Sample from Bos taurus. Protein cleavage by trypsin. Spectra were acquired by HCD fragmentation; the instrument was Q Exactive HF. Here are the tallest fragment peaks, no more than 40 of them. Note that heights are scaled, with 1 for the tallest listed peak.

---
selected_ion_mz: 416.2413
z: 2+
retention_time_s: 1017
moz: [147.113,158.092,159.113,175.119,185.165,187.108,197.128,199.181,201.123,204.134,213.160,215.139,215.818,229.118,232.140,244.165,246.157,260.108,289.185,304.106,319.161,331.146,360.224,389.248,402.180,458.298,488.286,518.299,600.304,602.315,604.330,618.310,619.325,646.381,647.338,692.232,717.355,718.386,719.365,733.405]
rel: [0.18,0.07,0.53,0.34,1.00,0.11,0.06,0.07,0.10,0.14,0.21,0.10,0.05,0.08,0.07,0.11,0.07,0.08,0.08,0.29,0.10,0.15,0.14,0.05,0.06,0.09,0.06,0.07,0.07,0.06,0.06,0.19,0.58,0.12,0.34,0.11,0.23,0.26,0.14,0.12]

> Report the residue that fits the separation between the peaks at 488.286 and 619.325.
The peaks are 131.039 apart, matching methionine (M) with residue mass 131.040.

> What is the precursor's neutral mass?
830.468 Da, from (m/z − 1.00728) × 2.

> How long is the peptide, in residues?
Residues: 8.

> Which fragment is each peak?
[(147.113, "y1 +K"), (289.185, "y3 +AA"), (360.224, "y4 +A"), (488.286, "y5 +Q"), (619.325, "y6 +M"), (718.386, "y7 +V"), (213.160, "b2 +IV"), (201.123, "y2-NH3"), (185.165, "a2"), (331.146, "int(MQA)"), (402.180, "int(MQAA)")]

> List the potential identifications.
IVMQAAAK, 0.99

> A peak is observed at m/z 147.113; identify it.
The peak at m/z 147.113 is y1: the last residue (K), charge 1+.